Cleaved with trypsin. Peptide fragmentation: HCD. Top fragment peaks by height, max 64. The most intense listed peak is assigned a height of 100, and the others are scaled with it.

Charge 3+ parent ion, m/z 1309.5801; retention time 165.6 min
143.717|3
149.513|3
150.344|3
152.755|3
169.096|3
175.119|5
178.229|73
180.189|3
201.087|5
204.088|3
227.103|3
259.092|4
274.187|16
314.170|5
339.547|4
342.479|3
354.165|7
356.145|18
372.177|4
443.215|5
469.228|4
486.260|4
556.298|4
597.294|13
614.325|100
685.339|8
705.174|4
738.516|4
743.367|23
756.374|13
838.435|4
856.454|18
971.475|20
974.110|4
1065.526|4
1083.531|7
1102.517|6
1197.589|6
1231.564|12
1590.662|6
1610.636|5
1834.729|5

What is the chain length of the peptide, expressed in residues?
34 residues.

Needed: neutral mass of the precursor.
Computed: 3925.718 Da. Method: (m/z − 1.00728) × 3.

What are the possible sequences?
EELAELAQQANPEEIQLGEDEDEDEMDLEPNEVR
Certainty: 98%
Also possible: none

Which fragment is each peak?
  175.119 y1
  274.187 y2
  614.325 y5
  743.367 y6
  856.454 y7
  971.475 y8
  1102.517 y9
  1231.564 y10
  1590.662 y13
  1834.729 y15
  259.092 b2
  372.177 b3
  443.215 b4
  685.339 b6
  756.374 b7
  1083.531 b10
  1197.589 b11
  597.294 y5-NH3
  838.435 y7-H2O
  354.165 b3-H2O
  1065.526 b10-H2O
  201.087 internal-AE
  227.103 internal-PE
  314.170 internal-ELA
  356.145 internal-PEE
  469.228 internal-PEEI

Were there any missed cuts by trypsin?
Count: 0.